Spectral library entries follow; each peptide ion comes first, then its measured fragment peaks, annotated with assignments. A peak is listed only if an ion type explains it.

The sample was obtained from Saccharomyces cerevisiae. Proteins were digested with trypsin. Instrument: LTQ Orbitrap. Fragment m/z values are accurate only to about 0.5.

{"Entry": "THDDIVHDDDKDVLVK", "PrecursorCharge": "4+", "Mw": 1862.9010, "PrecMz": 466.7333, "productMz": [239.2, 351.5, 359.3, 409.0, 431.4, 458.2, 524.8, 564.4, 582.5, 592.3, 642.2, 646.3, 681.5], "rel_int": [0.07, 0.10, 0.05, 1.00, 0.10, 0.21, 0.55, 0.12, 0.20, 0.14, 0.07, 0.04, 0.04], "annotation": ["b2", "y6^2", "y3", "y7^2", "b11^3", "y4 or b8-18^2", "b9^2", "b5-18", "b10^2 or b5", "y10^2", "y11^2", "b11^2", "b6"]}
Confidence: secure

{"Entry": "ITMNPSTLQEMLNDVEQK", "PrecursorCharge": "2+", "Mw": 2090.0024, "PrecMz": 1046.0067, "productMz": [386.3, 404.3, 503.3, 732.3, 816.6, 840.4, 845.4, 858.5, 873.6, 929.9, 939.1, 976.5, 986.5, 1105.5, 1106.5, 1115.4, 1216.5, 1228.6, 1233.5, 1342.6, 1346.6, 1347.7, 1359.5, 1447.7, 1588.6, 1613.7, 1614.8, 1631.7, 1632.8, 1687.7, 1688.8, 1816.7], "rel_int": [0.17, 0.12, 0.11, 0.56, 0.61, 0.11, 0.33, 0.14, 0.24, 0.11, 0.36, 0.48, 0.13, 0.47, 0.11, 0.21, 0.28, 0.12, 0.54, 0.14, 0.34, 0.13, 0.11, 0.17, 0.17, 0.11, 0.11, 1.00, 0.39, 0.34, 0.12, 0.15], "annotation": ["y3-18", "y3", "y4", "y6", "y14^2", "b8-18", "y7", "b8", "y15^2", "y16-18^2", "y16^2", "y8", "b9", "y9", "y9+i", "b10", "y10-17", "b11-18", "y10", "b12-17", "y11", "y11+i", "b12", "y12", "b14", "y14-18", "y14-18+i", "y14", "y14+i", "b15", "b15+i", "b16"]}
Confidence: secure

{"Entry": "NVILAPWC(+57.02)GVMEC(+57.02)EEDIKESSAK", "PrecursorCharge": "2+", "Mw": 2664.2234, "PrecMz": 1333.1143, "productMz": [521.4, 649.5, 762.5, 877.5, 1006.7, 1069.1, 1078.1, 1104.6, 1113.6, 1170.3, 1278.7, 1295.7, 1296.8, 1424.9, 1555.7, 1556.9, 1711.9, 1712.9, 1871.8, 1903.9, 1999.0, 1999.8], "rel_int": [0.06, 0.09, 0.25, 0.08, 0.07, 0.11, 1.00, 0.05, 0.40, 0.35, 0.07, 0.18, 0.06, 0.11, 0.28, 0.10, 0.22, 0.08, 0.11, 0.17, 0.13, 0.12], "annotation": ["y5", "y6", "y7", "y8", "y9", "y18-18^2", "y18^2", "y19-18^2", "y19^2", "y20^2", "y11-17", "y11", "y11+i", "y12", "y13", "y13+i", "y15", "y15+i", "y16", "b16", "b17-18", "b17-18+i"]}
Confidence: secure

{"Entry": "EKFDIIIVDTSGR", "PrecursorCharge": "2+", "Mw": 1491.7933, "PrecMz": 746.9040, "productMz": [240.2, 405.3, 420.4, 535.3, 615.4, 633.5, 634.4, 728.5, 729.4, 738.0, 841.6, 860.6, 861.6, 940.7, 958.6, 973.8, 1088.5, 1236.0, 1236.8], "rel_int": [0.06, 0.10, 0.55, 0.14, 0.11, 0.18, 0.34, 0.16, 0.19, 1.00, 0.08, 0.35, 0.07, 0.06, 0.08, 0.18, 0.14, 0.15, 0.06], "annotation": ["b2-18", "b3", "y4", "y5", "b5-18", "b5", "y6", "b6-18", "b6-17 or y7-18", "parent-18^2", "b7-18", "y8", "y8+i", "b8-18", "b8", "y9", "y10", "y11", "y11+i"]}
Confidence: secure